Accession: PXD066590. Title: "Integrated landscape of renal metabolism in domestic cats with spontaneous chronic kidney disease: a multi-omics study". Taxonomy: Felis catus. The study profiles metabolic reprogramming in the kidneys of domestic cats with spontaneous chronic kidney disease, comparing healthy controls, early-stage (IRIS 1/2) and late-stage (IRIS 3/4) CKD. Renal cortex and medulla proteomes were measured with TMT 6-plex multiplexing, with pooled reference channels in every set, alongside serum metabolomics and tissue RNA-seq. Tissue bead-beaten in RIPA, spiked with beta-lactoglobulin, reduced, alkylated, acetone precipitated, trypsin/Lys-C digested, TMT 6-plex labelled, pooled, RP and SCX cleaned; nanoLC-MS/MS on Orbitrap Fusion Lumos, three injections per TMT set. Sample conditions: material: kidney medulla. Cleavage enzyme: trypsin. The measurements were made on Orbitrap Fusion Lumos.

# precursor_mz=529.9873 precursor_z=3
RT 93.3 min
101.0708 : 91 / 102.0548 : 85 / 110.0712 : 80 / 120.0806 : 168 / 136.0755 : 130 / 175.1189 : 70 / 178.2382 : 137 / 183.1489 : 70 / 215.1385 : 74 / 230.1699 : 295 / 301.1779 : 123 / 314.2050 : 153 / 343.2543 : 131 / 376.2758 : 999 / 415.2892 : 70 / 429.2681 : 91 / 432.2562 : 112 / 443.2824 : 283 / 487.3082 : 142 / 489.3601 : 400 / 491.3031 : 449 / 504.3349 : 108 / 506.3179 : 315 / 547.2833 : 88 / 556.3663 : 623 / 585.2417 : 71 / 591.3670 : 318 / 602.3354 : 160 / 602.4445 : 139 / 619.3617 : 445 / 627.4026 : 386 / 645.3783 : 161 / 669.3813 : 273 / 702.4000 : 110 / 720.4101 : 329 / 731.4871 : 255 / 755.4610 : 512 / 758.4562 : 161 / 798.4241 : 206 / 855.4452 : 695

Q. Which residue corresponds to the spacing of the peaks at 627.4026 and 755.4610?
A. The residue matching the gap of 128.0584 is glutamine (Q), residue mass 128.0586.

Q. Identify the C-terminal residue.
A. Lysine, written K.

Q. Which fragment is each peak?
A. 376.2758 (y1); 504.3349 (y2); 591.3670 (y3); 720.4101 (y4); 443.2824 (b3); 556.3663 (b4); 627.4026 (b5); 755.4610 (b6); 487.3082 (y2-NH3); 702.4000 (y4-H2O); 415.2892 (a3); 101.0708 (immonium Q); 102.0548 (immonium E); 230.1699 (tag ion)

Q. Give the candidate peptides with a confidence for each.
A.
1) [TMT6plex]-GGVLAQIESQK[TMT6plex] (secure)
Further peaks fit a co-eluting peptide: [TMT6plex]-LYYEGLQDK[TMT6plex] (3+), giving 491.3031 (y2); 506.3179 (b2); 619.3617 (y3); 669.3813 (b3); 798.4241 (b4); 855.4452 (b5)